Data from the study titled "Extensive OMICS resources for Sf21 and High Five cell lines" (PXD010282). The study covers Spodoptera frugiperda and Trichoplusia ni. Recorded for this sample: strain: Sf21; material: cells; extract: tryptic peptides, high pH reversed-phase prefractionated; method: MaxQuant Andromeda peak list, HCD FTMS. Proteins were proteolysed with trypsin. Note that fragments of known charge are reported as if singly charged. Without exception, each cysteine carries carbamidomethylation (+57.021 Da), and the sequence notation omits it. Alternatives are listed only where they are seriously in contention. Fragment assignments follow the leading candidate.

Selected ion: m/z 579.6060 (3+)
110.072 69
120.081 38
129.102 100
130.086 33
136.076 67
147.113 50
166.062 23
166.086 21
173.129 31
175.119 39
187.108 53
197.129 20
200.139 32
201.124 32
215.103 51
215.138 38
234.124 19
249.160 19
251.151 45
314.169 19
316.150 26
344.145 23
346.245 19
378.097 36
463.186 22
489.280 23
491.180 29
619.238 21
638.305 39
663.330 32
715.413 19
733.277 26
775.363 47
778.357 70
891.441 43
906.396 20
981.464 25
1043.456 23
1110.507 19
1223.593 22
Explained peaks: 147.113 = y1 | 346.245 = y3 | 663.330 = y6 | 778.357 = y7 | 891.441 = y8 | 378.097 = b3 | 491.180 = b4 | 619.238 = b5 | 733.277 = b6 | 129.102 = y1-H2O | 130.086 = y1-NH3 | 463.186 = a4 | 316.150 = internal LDS | 344.145 = internal DDI
Matches:
  M[+15.9949]DDIQNLLDSDDAKK - confident
Mods: oxidation on M1
Molecular formula: C70H117N19O30S
Calculated mass: 1735.7934 Da
Cleavages seen: 9 of 14
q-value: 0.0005